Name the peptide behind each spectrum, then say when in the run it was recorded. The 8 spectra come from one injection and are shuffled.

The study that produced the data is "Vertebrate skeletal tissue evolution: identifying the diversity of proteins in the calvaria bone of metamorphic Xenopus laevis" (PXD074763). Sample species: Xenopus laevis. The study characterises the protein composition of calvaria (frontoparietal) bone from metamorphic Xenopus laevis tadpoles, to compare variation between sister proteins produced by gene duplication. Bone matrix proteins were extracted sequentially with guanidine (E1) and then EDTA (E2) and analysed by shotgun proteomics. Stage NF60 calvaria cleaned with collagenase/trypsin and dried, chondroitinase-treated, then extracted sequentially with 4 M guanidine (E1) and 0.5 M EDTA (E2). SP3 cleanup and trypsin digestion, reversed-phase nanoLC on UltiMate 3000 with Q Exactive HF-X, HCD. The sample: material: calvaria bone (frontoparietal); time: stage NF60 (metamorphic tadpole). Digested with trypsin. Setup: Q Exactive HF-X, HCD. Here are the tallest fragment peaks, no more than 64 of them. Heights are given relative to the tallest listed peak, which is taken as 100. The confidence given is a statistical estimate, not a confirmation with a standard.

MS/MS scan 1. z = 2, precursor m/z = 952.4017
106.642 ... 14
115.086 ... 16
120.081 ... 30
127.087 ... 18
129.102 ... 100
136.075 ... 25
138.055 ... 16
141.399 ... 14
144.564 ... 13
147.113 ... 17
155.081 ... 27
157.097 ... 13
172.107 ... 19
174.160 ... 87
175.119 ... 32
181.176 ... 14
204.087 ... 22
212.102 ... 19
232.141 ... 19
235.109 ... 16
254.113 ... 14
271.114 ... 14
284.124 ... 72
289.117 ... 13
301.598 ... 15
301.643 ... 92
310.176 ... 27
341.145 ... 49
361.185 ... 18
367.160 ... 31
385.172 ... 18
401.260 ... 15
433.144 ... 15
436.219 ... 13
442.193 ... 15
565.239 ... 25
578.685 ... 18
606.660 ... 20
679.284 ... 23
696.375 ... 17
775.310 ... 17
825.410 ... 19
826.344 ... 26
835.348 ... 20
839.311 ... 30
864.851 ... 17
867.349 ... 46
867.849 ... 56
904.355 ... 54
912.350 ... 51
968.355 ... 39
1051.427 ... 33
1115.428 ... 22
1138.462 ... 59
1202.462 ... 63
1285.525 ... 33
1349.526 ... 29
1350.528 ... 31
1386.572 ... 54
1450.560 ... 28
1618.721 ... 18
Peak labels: y1 +R = 175.12 | y2 +G = 232.14 | y3 +E = 361.19 | y5 +GM(+15.99) = 565.24 | y6 +N = 679.28 | y7 +C(+57.02) = 839.31 | y8 +E = 968.36 | y9 +F = 1115.43 | y10 +S = 1202.46 | y11 +F = 1349.53 | y12 +T = 1450.56 | y15 2+ +PGE = 867.35 | y8-CH4SO = 904.36 | y9-CH4SO = 1051.43 | y10-CH4SO = 1138.46 | y11-CH4SO = 1285.53 | y12-CH4SO = 1386.57 | y15-CH4SO 2+ = 835.35 | b5-H2O = 436.22 | int(GPG) = 212.10 | int(PGE) = 284.12 | int(GPGE) = 341.15 | int(PGET) = 385.17 | Imm-F = 120.08 | y15 2+ isotope = 867.85 | y11 isotope = 1350.53
Likeliest peptide: IGPGETFSFEC(+57.02)NGM(+15.99)EGR [99%]
Eluted at 37.9 min

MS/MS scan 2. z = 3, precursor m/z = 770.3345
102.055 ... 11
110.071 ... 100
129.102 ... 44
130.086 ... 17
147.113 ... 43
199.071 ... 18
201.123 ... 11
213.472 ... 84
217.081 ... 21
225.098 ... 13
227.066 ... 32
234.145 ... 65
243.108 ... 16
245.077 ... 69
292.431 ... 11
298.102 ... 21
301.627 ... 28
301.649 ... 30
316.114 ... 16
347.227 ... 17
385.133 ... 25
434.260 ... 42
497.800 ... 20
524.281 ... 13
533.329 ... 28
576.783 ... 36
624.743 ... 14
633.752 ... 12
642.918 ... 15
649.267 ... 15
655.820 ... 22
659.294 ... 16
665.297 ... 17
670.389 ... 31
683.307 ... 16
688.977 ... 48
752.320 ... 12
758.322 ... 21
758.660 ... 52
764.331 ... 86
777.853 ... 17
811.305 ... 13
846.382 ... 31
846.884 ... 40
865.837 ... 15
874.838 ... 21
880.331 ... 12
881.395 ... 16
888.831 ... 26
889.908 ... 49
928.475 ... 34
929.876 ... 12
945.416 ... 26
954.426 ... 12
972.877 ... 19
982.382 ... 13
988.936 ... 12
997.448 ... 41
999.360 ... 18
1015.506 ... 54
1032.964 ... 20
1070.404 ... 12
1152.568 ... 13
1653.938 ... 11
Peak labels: y1 +K = 147.11 | y2 +S = 234.15 | y3 +L = 347.23 | y4 +S = 434.26 | y5 +V = 533.33 | y6 +H = 670.39 | y8 +EE = 928.48 | y9 +S = 1015.51 | y10 +H = 1152.57 | y10 2+ = 576.78 | y12 2+ +AS = 655.82 | y14 2+ +ED = 777.85 | y15 2+ +H = 846.38 | y16 2+ +S = 889.91 | y18 2+ +SQ = 997.45 | y18 3+ = 665.30 | y19 2+ +A = 1032.96 | y19 3+ = 688.98 | b2 +ED = 245.08 | b3 +A = 316.11 | b9 = 999.36 | b10 +A = 1070.40 | b16 2+ = 888.83 | y1-H2O = 129.10 | y1-NH3 = 130.09 | y16-NH3 2+ = 881.40 | y17-NH3 2+ = 945.42 | y18-NH3 2+ = 988.94 | b2-H2O = 227.07 | b3-H2O = 298.10 | b4-H2O = 385.13 | b15-H2O 2+ = 811.31 | b16-NH3 2+ = 880.33 | b18-H2O 2+ = 972.88 | a1 = 102.06 | a2 = 217.08 | precursor-H2O 3+ = 764.33 | int(SL) = 201.12 | int(SH) = 225.10 | Imm-H = 110.07 | y15 2+ isotope = 846.88
Likeliest peptide: EDASQSHEDASHSEEHVSLSK [99%]
Eluted at 13.8 min

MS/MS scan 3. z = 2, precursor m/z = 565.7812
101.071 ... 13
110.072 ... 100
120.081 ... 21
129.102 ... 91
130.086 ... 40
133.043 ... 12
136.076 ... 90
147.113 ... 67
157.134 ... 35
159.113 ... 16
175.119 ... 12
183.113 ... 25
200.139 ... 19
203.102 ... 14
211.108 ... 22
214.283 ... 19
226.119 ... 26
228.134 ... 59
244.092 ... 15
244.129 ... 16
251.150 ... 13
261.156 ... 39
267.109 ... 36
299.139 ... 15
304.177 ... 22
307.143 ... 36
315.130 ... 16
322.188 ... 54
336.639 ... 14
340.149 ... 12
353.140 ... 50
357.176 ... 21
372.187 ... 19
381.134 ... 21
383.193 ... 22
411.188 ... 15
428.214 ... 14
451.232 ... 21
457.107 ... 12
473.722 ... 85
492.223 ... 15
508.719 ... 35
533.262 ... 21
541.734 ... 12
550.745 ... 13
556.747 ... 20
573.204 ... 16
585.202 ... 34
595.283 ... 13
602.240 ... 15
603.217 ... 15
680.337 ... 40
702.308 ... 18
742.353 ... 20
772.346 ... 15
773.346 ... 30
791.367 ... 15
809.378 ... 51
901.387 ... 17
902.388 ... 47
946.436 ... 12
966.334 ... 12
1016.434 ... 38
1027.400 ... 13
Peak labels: y1 +K = 147.11 | y2 +N = 261.16 | y6 = 680.34 | y7 +E = 809.38 | y8 +H = 946.44 | y8 2+ = 473.72 | b3 +ALH = 322.19 | b4 +E = 451.23 | b6 +SG = 595.28 | b7 +F = 742.35 | y1-H2O = 129.10 | y1-NH3 = 130.09 | y2-NH3 = 244.13 | y3-NH3 = 372.19 | y7-H2O = 791.37 | b3-H2O = 304.18 | a2 = 157.13 | Imm-Q = 101.07 | Imm-H = 110.07 | Imm-F = 120.08
Likeliest peptide: ALHESGFQNK [99%]
Eluted at 13.5 min

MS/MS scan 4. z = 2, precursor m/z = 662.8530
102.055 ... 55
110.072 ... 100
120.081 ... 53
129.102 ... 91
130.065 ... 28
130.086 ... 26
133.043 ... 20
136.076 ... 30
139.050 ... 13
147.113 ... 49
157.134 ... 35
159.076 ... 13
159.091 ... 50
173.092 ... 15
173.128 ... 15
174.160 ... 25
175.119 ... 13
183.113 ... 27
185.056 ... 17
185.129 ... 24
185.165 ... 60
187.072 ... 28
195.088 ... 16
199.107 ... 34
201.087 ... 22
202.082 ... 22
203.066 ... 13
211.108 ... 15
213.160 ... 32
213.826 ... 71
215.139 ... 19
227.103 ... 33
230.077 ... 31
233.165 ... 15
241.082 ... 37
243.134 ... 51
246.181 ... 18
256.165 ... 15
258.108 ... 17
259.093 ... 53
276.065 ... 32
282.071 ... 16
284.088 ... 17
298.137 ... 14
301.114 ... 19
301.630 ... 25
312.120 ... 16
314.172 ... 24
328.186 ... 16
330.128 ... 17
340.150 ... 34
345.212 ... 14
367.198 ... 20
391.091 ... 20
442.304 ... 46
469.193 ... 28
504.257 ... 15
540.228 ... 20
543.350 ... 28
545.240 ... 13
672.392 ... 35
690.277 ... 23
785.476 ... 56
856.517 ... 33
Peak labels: y1 +K = 147.11 | y2 +V = 246.18 | y4 +PV = 442.30 | y5 +T = 543.35 | y6 +E = 672.39 | y7 +L = 785.48 | y8 +A = 856.52 | b2 +(-17.03)-QV = 211.11 | b3 +E = 340.15 | b4 +E = 469.19 | b5 +A = 540.23 | y1-H2O = 129.10 | y1-NH3 = 130.09 | y6-NH3 2+ = 328.19 | a2 = 183.11 | int(EEA-H2O) = 312.12 | int(EAL) = 314.17 | int(EEA) = 330.13 | Imm-E = 102.06
Likeliest peptide: (-17.03)-QVEEALETPVVK [99%]
Eluted at 45.5 min

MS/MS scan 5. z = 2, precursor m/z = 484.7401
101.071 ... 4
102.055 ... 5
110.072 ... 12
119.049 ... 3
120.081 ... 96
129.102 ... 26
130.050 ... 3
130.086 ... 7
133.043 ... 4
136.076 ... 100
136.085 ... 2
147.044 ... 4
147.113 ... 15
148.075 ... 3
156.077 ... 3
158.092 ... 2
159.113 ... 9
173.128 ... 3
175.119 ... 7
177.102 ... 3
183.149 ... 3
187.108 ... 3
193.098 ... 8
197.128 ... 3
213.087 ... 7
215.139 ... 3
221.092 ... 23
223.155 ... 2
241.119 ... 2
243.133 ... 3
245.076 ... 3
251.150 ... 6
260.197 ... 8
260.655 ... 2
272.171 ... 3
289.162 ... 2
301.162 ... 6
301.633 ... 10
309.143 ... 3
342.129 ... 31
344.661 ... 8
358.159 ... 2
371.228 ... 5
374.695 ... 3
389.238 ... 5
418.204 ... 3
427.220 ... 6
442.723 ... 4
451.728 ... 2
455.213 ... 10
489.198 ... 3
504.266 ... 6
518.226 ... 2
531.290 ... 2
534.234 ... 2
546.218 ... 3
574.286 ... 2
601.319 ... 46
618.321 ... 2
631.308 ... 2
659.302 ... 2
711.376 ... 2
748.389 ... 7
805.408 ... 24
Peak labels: y1 +K = 147.11 | y2 +I = 260.20 | y3 +E = 389.24 | y4 +D = 504.27 | y5 +P = 601.32 | y5 2+ = 301.16 | y6 +F = 748.39 | y6 2+ = 374.70 | y7 +G = 805.41 | b2 +YG = 221.09 | y1-H2O = 129.10 | y1-NH3 = 130.09 | y3-H2O = 371.23 | a2 = 193.10 | int(PD) = 213.09 | int(EI-CO) = 215.14 | int(EI) = 243.13 | int(DE) = 245.08 | int(PDE) = 342.13 | int(DEI) = 358.16 | int(PDEI) = 455.21 | int(FPDE) = 489.20 | Imm-E = 102.06 | Imm-F = 120.08 | Imm-Y = 136.08
Likeliest peptide: YGFPDEIK [99%]
Eluted at 31.4 min

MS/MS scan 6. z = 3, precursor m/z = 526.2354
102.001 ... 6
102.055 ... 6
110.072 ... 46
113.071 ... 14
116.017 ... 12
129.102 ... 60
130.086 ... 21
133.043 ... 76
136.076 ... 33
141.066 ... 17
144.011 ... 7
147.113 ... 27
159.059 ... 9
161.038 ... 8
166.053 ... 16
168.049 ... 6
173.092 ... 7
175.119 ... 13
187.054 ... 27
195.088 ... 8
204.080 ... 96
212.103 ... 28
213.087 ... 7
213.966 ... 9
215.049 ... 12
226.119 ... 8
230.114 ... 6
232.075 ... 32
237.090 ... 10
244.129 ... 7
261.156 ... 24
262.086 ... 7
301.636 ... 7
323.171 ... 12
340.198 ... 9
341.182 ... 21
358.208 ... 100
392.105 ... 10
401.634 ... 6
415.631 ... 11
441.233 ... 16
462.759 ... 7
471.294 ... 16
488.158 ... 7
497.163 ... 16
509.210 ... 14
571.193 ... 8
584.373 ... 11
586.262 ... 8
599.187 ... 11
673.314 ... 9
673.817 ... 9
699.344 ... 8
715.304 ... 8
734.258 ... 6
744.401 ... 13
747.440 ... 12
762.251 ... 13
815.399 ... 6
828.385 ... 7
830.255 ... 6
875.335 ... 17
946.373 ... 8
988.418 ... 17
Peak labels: y1 +K = 147.11 | y2 +N = 261.16 | y3 +P = 358.21 | y4 +L = 471.29 | y5 +L = 584.37 | y6 +Y = 747.44 | y11 2+ = 673.31 | b2 +C(+57.02)A = 232.08 | b3 +C(+57.02) = 392.11 | b7 = 830.26 | b7 2+ = 415.63 | b8 2+ +Y = 497.16 | y1-H2O = 129.10 | y1-NH3 = 130.09 | y2-NH3 = 244.13 | y3-H2O = 340.20 | y3-NH3 = 341.18 | b8-H2O 2+ = 488.16 | a1 = 133.04 | a2 = 204.08 | int(GH) = 195.09 | int(PN) = 212.10 | Imm-E = 102.06 | Imm-H = 110.07 | Imm-Y = 136.08 | y11 2+ isotope = 673.82
Likeliest peptide: C(+57.02)AC(+57.02)EDGHYLLPNK [99%]
Eluted at 21.5 min

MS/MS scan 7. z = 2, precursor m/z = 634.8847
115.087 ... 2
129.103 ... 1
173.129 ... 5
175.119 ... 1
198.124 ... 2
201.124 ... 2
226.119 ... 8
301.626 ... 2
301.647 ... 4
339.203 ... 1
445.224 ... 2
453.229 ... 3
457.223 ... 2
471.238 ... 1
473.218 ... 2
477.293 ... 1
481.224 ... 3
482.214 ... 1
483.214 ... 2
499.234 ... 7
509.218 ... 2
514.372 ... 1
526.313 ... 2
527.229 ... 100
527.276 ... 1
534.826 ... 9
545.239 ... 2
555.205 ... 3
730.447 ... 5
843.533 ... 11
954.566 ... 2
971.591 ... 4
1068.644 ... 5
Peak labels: y1 +R = 175.12 | y4 +LIL = 514.37 | y6 +SE = 730.45 | y7 +L = 843.53 | y8 +Q = 971.59 | y9 +P = 1068.64 | y9 2+ = 534.83 | b2 +SL = 201.12 | y8-NH3 = 954.57 | y8-H2O 2+ = 477.29 | y9-NH3 2+ = 526.31 | a2 = 173.13 | int(LPQ) = 339.20
Likeliest peptide: SLPQLSELILR [99%]
Eluted at 53.6 min

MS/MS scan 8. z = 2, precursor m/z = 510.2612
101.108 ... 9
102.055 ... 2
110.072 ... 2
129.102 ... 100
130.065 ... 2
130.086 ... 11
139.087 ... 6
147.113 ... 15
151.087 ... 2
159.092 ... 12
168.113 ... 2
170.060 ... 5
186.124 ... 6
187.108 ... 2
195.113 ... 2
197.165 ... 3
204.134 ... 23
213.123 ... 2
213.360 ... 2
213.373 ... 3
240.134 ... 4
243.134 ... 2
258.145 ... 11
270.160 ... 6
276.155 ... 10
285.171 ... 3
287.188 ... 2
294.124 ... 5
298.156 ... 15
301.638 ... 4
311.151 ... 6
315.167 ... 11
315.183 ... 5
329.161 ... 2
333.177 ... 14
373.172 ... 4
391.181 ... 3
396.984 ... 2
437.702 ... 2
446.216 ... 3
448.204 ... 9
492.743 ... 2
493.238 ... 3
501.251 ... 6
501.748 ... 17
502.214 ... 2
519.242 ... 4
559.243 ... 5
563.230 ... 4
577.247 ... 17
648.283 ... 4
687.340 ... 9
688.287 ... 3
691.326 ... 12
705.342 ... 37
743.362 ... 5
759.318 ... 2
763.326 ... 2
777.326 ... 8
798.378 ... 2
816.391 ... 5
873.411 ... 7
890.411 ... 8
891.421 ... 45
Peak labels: y1 +K = 147.11 | y2 +G = 204.13 | y3 +E = 333.18 | y4 +D = 448.20 | y5 +E = 577.25 | y6 +K = 705.34 | y7 +W = 891.42 | y7 2+ = 446.22 | b2 +KW = 315.18 | b5 +KED = 687.34 | b6 +E = 816.39 | b7 +G = 873.41 | y1-H2O = 129.10 | y1-NH3 = 130.09 | y2-H2O = 186.12 | y2-NH3 = 187.11 | y3-H2O = 315.17 | y7-NH3 2+ = 437.70 | b2-NH3 = 298.16 | b6-H2O = 798.38 | a1 = 101.11 | a2 = 287.19 | precursor-H2O 2+ = 501.25 | precursor-NH3 2+ = 501.75 | int(KE-H2O) = 240.13 | int(KE) = 258.15 | int(KED) = 373.17 | int(KEDE) = 502.21 | Imm-E = 102.06 | Imm-W = 159.09
Likeliest peptide: KWKEDEGK [99%]
Eluted at 11.0 min